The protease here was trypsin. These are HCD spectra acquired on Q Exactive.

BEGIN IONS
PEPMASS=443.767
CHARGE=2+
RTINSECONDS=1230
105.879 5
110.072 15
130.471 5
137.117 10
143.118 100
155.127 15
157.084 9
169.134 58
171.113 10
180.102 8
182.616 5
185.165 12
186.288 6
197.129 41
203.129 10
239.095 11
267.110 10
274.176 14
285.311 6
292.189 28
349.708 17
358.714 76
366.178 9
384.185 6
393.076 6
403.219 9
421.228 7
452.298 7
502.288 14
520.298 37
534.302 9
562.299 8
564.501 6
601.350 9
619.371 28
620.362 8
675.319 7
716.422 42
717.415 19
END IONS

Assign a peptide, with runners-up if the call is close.
GIPVVEHK(+8.01)
Match probability: 99%

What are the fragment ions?
m/z 155.127: y_1
m/z 292.189: y_2
m/z 421.228: y_3
m/z 520.298: y_4
m/z 619.371: y_5
m/z 716.422: y_6
m/z 358.714: y_6^2
m/z 171.113: b_2
m/z 137.117: y_1-H2O
m/z 274.176: y_2-H2O
m/z 403.219: y_3-H2O
m/z 502.288: y_4-H2O
m/z 601.350: y_5-H2O
m/z 349.708: y_6-H2O^2
m/z 143.118: a_2
m/z 169.134: internal-PV-CO
m/z 197.129: internal-PV
m/z 267.110: internal-EH
m/z 366.178: internal-VEH
m/z 562.299: internal-PVVEH
m/z 110.072: imm H

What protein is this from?
DNA topoisomerase 2-alpha (TOP2A, P11388), residues 124 to 131; the same sequence is also encoded elsewhere (other genes: 1).

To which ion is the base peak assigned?
mz=143.118; ion=a_2; description=the first 2 residues (GI), charge 1+, minus CO